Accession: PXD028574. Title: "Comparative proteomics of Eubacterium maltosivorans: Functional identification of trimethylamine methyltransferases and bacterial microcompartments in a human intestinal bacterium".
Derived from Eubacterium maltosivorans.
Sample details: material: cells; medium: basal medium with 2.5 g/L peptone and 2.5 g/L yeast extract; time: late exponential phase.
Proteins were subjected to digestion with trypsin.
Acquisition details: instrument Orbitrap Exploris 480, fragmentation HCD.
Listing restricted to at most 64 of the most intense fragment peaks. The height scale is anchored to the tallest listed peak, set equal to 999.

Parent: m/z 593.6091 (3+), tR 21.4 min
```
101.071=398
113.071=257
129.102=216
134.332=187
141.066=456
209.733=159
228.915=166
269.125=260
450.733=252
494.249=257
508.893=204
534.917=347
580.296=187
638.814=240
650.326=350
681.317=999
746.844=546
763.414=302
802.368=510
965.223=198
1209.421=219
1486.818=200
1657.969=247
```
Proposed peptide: GTQMSDTASHLFNNGAK
Assignment confidence: 90%
Modifications: none | Calculated monoisotopic mass: 1777.8053 Da | Explained intensity: 66% | Cleavages seen: 7 of 16 | From protein: Amidophosphoribosyltransferase (CPZ25_004820, A0A2A5TA39) | Species: Eubacterium maltosivorans
Fragment ions: 650.326: y6, 763.414: y7, 450.733: y8^2, 494.249: y9^2, 580.296: y11^2, 681.317: y13^2, 746.844: y14^2, 129.102: y1-H2O, 802.368: y15-NH3^2, 141.066: b2-H2O, 269.125: b3-H2O, 101.071: immonium Q